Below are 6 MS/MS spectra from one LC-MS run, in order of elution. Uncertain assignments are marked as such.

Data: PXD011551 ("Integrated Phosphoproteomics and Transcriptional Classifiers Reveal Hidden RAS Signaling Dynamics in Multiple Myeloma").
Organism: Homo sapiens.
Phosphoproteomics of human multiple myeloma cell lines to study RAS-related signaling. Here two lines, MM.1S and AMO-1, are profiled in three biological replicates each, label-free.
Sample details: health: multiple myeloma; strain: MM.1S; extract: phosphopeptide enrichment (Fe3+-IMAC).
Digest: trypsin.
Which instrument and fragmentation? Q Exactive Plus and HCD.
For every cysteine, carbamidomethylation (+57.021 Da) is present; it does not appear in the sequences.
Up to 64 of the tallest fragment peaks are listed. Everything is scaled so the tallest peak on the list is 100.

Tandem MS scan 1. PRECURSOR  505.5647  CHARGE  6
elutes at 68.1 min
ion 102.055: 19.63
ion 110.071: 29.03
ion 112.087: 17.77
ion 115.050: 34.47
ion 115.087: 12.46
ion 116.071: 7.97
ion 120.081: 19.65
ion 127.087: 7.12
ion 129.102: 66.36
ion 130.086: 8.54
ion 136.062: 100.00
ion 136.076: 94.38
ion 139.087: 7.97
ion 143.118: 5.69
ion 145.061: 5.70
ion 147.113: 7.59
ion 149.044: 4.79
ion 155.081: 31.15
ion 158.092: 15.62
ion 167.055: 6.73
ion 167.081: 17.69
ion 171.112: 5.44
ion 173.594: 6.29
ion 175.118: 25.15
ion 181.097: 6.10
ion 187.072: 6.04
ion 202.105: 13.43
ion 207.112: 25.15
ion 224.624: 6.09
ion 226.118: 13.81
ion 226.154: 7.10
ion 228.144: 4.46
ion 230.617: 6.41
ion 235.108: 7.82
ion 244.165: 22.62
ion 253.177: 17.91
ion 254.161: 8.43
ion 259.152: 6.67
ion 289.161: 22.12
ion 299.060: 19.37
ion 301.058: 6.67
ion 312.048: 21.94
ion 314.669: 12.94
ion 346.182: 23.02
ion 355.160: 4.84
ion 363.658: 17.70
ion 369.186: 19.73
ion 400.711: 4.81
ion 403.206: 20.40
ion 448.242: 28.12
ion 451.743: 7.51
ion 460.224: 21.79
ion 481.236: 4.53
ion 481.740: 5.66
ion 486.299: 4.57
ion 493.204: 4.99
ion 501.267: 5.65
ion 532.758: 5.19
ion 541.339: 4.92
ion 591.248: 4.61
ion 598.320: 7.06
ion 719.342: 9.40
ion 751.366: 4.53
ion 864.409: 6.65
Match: RAHT[+79.9663]PTPGIYMGRPTHSGGGGGGGGGGGGGGGGR as its M+1 isotope
Posterior probability: 50%
Competing matches: RAHTPT[+79.9663]PGIYMGRPTHSGGGGGGGGGGGGGGGGR as its M+1 isotope (5%)
The site of the modification is ambiguous.
Marked peaks for the leading candidate: 136.076 imm. Y, 110.071 imm. H, 448.242 b4-H3PO4, 175.118 y1, 346.182 y4, 289.161 y3, 460.224 y6, 403.206 y5, 112.087 imm. R-NH3, 363.658 b6-H2O^2+, 158.092 y1-NH3, 202.105 y5^2+, 230.617 y6^2+, 173.594 y4^2+, 224.624 b4-H3PO4^2+, 400.711 b8-H3PO4^2+, 228.144 b2

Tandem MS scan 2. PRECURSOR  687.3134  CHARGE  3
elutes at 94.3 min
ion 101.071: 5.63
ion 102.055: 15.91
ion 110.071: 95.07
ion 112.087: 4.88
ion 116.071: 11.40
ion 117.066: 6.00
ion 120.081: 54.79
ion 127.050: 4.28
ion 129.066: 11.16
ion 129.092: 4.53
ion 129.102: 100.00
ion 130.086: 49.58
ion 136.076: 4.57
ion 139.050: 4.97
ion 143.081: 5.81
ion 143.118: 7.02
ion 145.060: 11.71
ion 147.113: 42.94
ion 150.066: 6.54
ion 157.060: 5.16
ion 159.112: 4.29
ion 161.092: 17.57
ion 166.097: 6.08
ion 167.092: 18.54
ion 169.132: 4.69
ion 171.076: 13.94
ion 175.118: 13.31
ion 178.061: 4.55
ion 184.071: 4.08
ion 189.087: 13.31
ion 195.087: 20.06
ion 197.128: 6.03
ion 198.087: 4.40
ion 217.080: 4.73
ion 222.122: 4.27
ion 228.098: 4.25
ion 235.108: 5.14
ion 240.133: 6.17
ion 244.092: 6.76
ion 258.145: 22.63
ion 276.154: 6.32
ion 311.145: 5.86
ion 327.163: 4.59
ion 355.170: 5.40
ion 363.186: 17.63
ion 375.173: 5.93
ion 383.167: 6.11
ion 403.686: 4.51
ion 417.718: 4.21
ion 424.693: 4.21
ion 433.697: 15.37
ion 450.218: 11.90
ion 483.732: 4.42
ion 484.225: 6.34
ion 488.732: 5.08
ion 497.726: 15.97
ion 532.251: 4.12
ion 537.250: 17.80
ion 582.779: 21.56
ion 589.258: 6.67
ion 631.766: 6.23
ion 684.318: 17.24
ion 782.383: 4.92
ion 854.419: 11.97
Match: TSGHGSRNS[+79.9663]QLGIFSSSEK as its M+1 isotope
Posterior probability: 65%
Competing matches: TSGHGS[+79.9663]RNSQLGIFSSSEK as its M+1 isotope (30%)
The site of the modification is ambiguous.
Marked peaks for the leading candidate: 129.102 y1-H2O, 110.071 imm. H, 120.081 imm. F, 130.086 y1-NH3, 147.113 y1, 258.145 y2-H2O, 582.779 b12-H3PO4^2+, 195.087 internal GH, 167.092 internal GH-CO, 537.250 y5, 363.186 y3, 161.092 a2, 684.318 y6, 497.726 b10-H3PO4^2+, 102.055 imm. E, 433.697 b9-H3PO4^2+, 171.076 b2-H2O, 189.087 b2, 854.419 y8, 450.218 y4, 145.060 internal SG, 276.154 y2, 631.766 b12^2+, 383.167 b4, 117.066 internal SG-CO, 101.071 imm. Q, 355.170 a4, 235.108 internal FS, 112.087 imm. R-NH3, 217.080 internal SE, 127.050 internal SG-H2O, 228.098 b3-H2O

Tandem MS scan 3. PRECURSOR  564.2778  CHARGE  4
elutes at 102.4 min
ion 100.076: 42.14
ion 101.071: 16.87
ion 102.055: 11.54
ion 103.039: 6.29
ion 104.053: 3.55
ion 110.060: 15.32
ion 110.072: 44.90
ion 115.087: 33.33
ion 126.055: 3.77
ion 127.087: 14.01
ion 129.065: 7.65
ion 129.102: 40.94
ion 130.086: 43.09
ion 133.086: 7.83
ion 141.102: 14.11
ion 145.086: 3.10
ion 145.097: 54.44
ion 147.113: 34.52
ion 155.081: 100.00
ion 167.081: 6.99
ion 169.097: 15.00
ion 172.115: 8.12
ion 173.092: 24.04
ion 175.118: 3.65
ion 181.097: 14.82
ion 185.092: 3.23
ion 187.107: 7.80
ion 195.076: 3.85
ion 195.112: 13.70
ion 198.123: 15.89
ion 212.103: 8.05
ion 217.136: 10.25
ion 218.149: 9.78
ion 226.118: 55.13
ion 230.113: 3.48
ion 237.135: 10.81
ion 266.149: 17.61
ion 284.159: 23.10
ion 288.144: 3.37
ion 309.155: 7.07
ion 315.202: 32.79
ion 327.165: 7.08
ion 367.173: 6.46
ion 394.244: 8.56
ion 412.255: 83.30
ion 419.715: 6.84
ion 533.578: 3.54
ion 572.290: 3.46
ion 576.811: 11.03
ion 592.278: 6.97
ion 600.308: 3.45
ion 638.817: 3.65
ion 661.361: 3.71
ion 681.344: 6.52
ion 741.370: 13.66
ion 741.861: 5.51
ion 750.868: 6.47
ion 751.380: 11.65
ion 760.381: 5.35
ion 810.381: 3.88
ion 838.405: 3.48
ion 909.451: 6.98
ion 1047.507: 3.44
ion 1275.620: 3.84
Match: ATAPQTQHVS[+79.9663]PMRQVEPPAK as its M+1 isotope
Posterior probability: 80%
Competing matches: ATAPQT[+79.9663]QHVSPMRQVEPPAK as its M+1 isotope (5%)
The site of the modification is ambiguous.
Marked peaks for the leading candidate: 155.081 b2-H2O, 412.255 y4, 226.118 b3-H2O, 145.097 a2, 110.072 imm. H, 130.086 y1-NH3, 129.102 y1-H2O, 147.113 y1, 315.202 y3, 173.092 b2, 266.149 internal PPA, 101.071 imm. Q, 169.097 internal AP, 141.102 internal AP-CO, 195.112 internal PP, 741.370 internal PMRQVE, 102.055 imm. E, 576.811 y10^2+, 237.135 internal HV, 218.149 y2, 394.244 y4-H2O, 212.103 internal QT-H2O, 327.165 internal PQT, 309.155 internal PQT-H2O, 367.173 internal TQH, 104.053 imm. M, 230.113 internal QT

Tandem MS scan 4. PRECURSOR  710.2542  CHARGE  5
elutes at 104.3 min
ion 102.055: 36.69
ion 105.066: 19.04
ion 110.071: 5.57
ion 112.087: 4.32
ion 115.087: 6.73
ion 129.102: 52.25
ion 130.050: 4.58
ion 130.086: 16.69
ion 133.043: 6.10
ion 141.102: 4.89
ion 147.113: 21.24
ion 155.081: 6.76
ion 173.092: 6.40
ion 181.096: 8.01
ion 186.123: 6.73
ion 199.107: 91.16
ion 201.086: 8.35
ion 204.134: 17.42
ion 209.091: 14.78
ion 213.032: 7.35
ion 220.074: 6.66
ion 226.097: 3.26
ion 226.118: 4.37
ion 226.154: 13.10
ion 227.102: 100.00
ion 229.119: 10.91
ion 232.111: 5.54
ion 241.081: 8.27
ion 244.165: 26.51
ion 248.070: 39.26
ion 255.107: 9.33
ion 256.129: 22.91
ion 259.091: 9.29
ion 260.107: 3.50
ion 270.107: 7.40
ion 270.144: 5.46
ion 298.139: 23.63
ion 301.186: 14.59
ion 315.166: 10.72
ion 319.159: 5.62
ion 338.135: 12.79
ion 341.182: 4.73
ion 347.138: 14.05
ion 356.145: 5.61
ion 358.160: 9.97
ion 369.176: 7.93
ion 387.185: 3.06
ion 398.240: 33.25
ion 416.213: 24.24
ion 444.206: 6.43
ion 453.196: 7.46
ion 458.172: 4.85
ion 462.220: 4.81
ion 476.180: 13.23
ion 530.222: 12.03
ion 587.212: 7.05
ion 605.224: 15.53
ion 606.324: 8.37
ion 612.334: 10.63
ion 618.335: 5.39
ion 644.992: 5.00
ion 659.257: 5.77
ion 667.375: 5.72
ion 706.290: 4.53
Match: unknown

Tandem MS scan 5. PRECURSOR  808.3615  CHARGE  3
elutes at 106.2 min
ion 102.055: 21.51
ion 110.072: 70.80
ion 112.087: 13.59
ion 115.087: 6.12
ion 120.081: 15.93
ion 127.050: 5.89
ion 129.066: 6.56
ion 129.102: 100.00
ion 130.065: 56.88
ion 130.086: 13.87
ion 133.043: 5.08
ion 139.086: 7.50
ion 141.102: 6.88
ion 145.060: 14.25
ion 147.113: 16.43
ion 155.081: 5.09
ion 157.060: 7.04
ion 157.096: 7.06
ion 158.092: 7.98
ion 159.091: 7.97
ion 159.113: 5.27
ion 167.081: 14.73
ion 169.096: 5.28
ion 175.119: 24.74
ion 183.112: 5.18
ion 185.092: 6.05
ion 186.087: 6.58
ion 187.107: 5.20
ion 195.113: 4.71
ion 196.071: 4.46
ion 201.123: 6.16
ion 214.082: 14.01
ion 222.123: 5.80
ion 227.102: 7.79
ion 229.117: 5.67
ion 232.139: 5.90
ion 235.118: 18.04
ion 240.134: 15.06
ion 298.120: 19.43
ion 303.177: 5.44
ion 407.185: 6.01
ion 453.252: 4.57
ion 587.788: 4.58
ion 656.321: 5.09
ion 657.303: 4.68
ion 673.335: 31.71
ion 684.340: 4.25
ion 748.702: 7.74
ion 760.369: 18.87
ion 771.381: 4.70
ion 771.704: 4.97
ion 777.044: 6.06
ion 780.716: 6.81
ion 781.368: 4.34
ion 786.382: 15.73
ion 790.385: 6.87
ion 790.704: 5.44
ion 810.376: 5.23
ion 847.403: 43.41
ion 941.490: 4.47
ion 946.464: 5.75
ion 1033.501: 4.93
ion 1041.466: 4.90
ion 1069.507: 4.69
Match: RLNS[+79.9663]SSGSGSGSSGSSVSSPSWAGR as its M+2 isotope
Posterior probability: 30%
Competing matches: RLNSS[+79.9663]SGSGSGSSGSSVSSPSWAGR as its M+2 isotope (20%); RLNSSS[+79.9663]GSGSGSSGSSVSSPSWAGR as its M+2 isotope (15%); RLNSSSGS[+79.9663]GSGSSGSSVSSPSWAGR as its M+2 isotope (10%)
The site of the modification is ambiguous.
Marked peaks for the leading candidate: 847.403 y8, 673.335 y6, 175.119 y1, 760.369 y7, 112.087 imm. R-NH3, 158.092 y1-NH3, 159.091 imm. W, 232.139 y2, 946.464 y9, 303.177 y3, 656.321 y6-NH3, 1033.501 y10, 771.381 b8-H3PO4, 453.252 b4-H3PO4, 684.340 b7-H3PO4

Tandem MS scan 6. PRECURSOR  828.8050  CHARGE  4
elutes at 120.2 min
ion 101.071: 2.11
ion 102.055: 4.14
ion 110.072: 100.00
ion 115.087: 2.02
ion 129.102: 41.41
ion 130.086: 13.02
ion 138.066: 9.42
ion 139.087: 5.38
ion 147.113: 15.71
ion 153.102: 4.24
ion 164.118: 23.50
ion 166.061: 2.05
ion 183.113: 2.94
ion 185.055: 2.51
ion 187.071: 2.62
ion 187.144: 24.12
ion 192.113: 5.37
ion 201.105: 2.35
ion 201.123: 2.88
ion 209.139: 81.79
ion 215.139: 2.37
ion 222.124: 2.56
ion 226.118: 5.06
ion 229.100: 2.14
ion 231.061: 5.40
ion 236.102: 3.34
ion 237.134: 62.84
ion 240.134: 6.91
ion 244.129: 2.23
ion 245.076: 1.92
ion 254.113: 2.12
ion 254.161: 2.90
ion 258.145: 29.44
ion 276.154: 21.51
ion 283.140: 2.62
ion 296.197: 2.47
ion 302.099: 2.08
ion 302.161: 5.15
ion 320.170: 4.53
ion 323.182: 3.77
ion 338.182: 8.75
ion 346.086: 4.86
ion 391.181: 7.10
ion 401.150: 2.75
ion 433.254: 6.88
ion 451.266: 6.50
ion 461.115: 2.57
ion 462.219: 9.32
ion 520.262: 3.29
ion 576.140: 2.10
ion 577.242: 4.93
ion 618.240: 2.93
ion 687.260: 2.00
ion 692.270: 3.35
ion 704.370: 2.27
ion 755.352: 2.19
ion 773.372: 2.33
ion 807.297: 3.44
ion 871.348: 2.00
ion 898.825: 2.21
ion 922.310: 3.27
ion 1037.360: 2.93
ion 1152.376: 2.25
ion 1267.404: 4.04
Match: HVTLPSS[+79.9663]PRS[+79.9663]NT[+79.9663]PMGDKDDDDDDDADEK
Posterior probability: 65%
Competing matches: HVTLPS[+79.9663]SPRS[+79.9663]NT[+79.9663]PMGDKDDDDDDDADEK (20%); HVTLPS[+79.9663]S[+79.9663]PRSNT[+79.9663]PMGDKDDDDDDDADEK (5%)
The site of the modification is ambiguous.
Marked peaks for the leading candidate: 110.072 imm. H, 209.139 a2, 237.134 b2, 129.102 y1-H2O, 258.145 y2-H2O, 187.144 internal TL-CO, 276.154 y2, 147.113 y1, 130.086 y1-NH3, 462.219 y4, 338.182 b3, 391.181 y3, 433.254 b4-H2O, 451.266 b4, 231.061 internal DD, 577.242 y5, 346.086 internal DDD, 320.170 b3-H2O, 102.055 imm. E, 1267.404 y11, 807.297 y7, 692.270 y6, 183.113 internal VT-H2O, 1037.360 y9, 254.161 internal PR, 201.123 internal VT, 401.150 internal PMGD, 187.071 internal DA, 461.115 internal DDDD, 215.139 internal TL, 201.105 internal PM-CO, 704.370 b7-H3PO4, 1152.376 y10, 244.129 internal DK, 229.100 internal PM, 302.099 internal DDA, 245.076 internal DE